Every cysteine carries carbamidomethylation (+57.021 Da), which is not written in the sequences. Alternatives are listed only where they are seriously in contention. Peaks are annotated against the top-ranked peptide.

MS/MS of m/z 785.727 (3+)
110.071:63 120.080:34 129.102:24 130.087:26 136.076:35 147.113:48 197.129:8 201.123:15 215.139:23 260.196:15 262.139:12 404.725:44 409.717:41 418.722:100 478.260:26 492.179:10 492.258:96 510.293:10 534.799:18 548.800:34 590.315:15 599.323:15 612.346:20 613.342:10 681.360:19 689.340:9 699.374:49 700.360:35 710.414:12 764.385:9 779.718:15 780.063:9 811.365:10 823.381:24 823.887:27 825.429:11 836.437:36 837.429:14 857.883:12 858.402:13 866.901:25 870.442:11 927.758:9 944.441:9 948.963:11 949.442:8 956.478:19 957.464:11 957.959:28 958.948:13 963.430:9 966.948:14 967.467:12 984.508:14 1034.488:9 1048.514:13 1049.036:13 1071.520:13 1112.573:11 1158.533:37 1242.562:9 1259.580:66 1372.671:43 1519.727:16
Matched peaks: 147.113 = y1; 260.196 = y2; 510.293 = y4; 710.414 = y6; 825.429 = y7; 956.478 = y8; 1158.533 = y10; 1259.580 = y11; 1372.671 = y12; 1519.727 = y13; 612.346 = b6; 699.374 = b7; 836.437 = b8; 418.722 = b8^2; 492.258 = b9^2; 548.800 = b10^2; 599.323 = b11^2; 700.360 = b13^2; 823.381 = b15^2; 866.901 = b16^2; 966.948 = b18^2; 129.102 = y1-H2O; 130.087 = y1-NH3; 1242.562 = y11-NH3; 1034.488 = y18-NH3^2; 681.360 = b7-H2O; 409.717 = b8-H2O^2; 590.315 = b11-H2O^2; 857.883 = b16-H2O^2; 957.959 = b18-H2O^2; 779.718 = p-H2O^3; 780.063 = p-NH3^3; 197.129 = LT-H2O internal; 201.123 = SL internal; 215.139 = LT internal; 110.071 = imm H; 120.080 = imm F; 136.076 = imm Y; 823.887 = b15^2+i
Plausible peptides: {"GRGELVSHFLTSDMDSLSYLK": "99%"}
Mods: none
Theoretical neutral mass: 2354.1576 Da
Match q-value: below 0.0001
Protein: Transport and Golgi organization 2 homolog (Tango2, P54797)
Stretches of unproven order: G1-V6, S12-D13

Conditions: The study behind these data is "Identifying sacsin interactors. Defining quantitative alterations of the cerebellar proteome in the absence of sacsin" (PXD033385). Species in the dataset: Homo sapiens and Mus musculus. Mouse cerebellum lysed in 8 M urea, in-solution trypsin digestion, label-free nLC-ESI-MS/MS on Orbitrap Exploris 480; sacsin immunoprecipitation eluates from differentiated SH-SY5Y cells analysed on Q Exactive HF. Conditions of this sample: strain: C57BL/6; material: cerebellum; genotype: wild type; extract: whole tissue lysate (8 M urea); method: Orbitrap Exploris 480. The protease here was trypsin. Peptides were fragmented with HCD.